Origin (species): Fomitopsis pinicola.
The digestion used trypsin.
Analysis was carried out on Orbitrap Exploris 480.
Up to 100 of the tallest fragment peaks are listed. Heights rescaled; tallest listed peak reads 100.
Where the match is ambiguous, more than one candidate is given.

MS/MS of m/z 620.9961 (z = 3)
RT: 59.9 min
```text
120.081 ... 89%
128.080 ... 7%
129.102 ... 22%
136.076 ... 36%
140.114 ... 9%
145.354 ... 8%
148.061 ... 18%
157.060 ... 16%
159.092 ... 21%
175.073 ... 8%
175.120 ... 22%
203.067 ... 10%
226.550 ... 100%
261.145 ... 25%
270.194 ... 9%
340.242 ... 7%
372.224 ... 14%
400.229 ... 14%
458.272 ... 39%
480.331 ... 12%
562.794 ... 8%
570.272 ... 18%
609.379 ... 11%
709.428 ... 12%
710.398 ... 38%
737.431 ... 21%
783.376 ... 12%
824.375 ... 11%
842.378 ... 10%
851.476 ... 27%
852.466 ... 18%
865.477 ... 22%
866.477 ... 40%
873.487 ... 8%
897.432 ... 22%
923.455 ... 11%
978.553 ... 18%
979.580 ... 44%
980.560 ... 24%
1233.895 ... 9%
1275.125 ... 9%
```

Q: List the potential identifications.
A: RLPIEGANLNNVYTMR (confident, 99%)

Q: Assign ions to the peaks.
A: 136.076 = immonium Y, 851.476 = b8, 175.120 = y1, 897.432 = y7, 737.431 = b7, 570.272 = y4, 480.331 = b4, 783.376 = y6, 609.379 = b5, 270.194 = b2

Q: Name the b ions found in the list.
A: b2, b4, b5, b7 and b8.